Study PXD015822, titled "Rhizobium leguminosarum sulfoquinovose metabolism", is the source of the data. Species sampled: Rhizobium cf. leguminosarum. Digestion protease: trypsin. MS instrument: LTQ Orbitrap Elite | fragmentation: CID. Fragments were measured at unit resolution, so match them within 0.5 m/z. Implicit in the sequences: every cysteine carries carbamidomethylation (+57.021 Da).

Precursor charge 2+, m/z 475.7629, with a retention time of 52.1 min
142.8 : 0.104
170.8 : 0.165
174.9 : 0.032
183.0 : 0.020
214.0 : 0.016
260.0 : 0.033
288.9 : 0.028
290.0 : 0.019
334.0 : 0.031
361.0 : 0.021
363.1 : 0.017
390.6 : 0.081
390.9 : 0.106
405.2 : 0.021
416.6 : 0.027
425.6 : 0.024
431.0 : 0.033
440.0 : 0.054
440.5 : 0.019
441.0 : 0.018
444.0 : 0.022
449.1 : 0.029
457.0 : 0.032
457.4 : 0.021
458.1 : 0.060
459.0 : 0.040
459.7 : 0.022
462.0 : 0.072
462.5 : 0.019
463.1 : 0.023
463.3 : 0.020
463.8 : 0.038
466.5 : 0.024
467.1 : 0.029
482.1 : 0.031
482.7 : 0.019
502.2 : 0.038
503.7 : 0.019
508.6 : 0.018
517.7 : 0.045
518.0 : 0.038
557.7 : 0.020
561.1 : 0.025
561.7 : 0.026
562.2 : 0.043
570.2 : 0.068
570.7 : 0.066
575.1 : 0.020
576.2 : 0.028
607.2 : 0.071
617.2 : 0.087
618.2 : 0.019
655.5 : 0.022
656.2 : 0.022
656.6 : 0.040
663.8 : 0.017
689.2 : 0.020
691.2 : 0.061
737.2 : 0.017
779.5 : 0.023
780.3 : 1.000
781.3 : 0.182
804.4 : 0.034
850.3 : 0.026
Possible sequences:
1) AVYDLELK, probability 99%
PTMs: none; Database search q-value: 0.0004
Peak identities:
142.8: a2
170.8: b2
260.0: y2
334.0: b3
390.9: y6^2+
449.1: b4
502.2: y4
562.2: b5
617.2: y5
618.2: y5 M+1
691.2: b6
780.3: y6
781.3: y6 M+1
804.4: b7